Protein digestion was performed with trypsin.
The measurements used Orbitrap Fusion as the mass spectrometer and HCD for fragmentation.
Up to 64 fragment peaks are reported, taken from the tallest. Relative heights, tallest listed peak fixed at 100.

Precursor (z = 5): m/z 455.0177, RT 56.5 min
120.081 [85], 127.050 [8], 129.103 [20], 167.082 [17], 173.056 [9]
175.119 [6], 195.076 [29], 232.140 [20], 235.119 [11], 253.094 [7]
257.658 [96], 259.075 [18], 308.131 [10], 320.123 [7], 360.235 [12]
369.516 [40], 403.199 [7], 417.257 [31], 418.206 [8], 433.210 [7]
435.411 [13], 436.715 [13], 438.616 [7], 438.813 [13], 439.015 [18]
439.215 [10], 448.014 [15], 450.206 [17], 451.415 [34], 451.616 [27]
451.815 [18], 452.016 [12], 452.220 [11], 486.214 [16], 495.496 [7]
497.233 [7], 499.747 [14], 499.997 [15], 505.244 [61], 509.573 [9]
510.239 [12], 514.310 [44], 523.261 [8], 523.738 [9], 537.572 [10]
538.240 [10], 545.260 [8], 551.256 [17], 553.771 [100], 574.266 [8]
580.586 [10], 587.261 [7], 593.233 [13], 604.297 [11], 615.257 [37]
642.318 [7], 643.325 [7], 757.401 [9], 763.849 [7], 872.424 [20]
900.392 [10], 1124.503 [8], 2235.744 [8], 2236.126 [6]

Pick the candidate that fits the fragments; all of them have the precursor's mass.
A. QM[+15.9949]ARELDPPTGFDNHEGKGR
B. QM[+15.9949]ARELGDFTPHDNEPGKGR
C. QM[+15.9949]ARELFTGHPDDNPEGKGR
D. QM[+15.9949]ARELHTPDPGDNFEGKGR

QM[+15.9949]ARELGDFTPHDNEPGKGR (B). b and y ions matched: 7 for A, 18 for B, 10 for C and 7 for D.

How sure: 0.99
Interpreted peaks: 553.771 -> y10++, 257.658 -> y5++, 120.081 -> immonium F, 505.244 -> y9++, 514.310 -> y5+, 369.516 -> y10+++, 615.257 -> b5-NH3+, 451.415 -> precursor-H2O^5, 417.257 -> y4+, 451.616 -> precursor-NH3^5, 232.140 -> y2+, 872.424 -> y8+, 259.075 -> b2-NH3+, 451.815 -> precursor-NH3^5 M+1, 450.206 -> b8-H2O++, 486.214 -> b4-NH3+, 436.715 -> y8++, 593.233 -> internal-PHDNE, 452.016 -> precursor-NH3^5 M+2, 360.235 -> y3+, 452.220 -> y12+++, 235.119 -> internal-PH, 604.297 -> y11++, 308.131 -> b5-NH3++, 900.392 -> b8-NH3+, 509.573 -> y14+++, 173.056 -> internal-GD, 757.401 -> y7+, 523.738 -> b9-H2O++, 545.260 -> y10-NH3++, 574.266 -> b10-H2O++, 253.094 -> internal-HD, 763.849 -> y14++, 320.123 -> internal-GDF, 403.199 -> y11+++, 642.318 -> y17+++, 433.210 -> internal-LGDF, 175.119 -> y1+